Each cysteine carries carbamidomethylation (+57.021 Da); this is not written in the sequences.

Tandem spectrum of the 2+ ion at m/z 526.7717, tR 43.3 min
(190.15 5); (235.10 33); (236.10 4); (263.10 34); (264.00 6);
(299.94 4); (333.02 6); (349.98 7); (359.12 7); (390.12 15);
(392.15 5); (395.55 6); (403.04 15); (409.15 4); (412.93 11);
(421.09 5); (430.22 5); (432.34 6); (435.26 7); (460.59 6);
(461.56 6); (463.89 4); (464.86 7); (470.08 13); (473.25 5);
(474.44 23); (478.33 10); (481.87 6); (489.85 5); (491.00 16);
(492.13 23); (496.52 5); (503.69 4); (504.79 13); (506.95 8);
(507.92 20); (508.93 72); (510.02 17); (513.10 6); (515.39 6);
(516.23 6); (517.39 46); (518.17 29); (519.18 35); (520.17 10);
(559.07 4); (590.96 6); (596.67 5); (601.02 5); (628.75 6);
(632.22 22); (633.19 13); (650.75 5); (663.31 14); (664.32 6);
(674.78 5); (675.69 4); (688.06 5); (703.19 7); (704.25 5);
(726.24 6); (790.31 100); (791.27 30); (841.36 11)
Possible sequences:
#1 YVSALEGASR: 99%
Molecular formula: C45H73N13O16 | Theoretical neutral mass: 1051.5298 Da | Cleavages seen: 4 of 9 | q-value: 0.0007
Peak identities:
390.12  y4
519.18  y5
632.22  y6
790.31  y8
263.10  b2
421.09  b4
663.31  b6
403.04  b4-H2O
516.23  b5-H2O
235.10  a2
517.39  precursor-H2O^2+
520.17  y5 13C
664.32  b6 13C

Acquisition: Taxon: Pieris rapae rapae. The study characterizes the sperm proteome of the Cabbage White butterfly, comparing fertilizing eupyrene sperm with anucleate apyrene sperm. Sperm morphs were separated by panning from wild-caught adult males, pooled three males per biological replicate (six per morph), and analyzed label-free with technical replicates. Protease used: trypsin. Fragment spectra were generated by CID and measured on Orbitrap Fusion Lumos. Fragments were measured at unit resolution, so match them within 0.5 m/z.